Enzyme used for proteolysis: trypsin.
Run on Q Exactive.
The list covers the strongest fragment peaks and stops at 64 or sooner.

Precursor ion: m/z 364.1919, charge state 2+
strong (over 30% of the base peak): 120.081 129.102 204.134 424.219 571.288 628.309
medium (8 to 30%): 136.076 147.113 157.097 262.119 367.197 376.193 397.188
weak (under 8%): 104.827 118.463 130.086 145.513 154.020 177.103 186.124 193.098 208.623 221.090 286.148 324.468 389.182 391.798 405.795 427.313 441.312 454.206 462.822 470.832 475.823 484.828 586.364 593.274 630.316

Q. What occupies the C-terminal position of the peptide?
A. Lysine, symbol K.

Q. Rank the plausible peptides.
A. VGFGYGK (almost certain, 99%)

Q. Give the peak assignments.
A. 120.08 [immonium F] | 129.10 [a2] | 130.09 [y1-NH3] | 136.08 [immonium Y] | 147.11 [y1] | 157.10 [b2] | 186.12 [y2-H2O] | 193.10 [int. GY-CO] | 204.13 [y2] | 221.09 [int. GY] | 262.12 [int. GFG] | 286.15 [y5^2] | 367.20 [y3] | 424.22 [y4] | 571.29 [y5] | 628.31 [y6]

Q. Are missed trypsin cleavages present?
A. Zero missed sites.

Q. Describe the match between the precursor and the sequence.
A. The theoretical value, m/z 364.1923, yields a relative error of -1.1 ppm.

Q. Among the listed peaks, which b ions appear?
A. b2.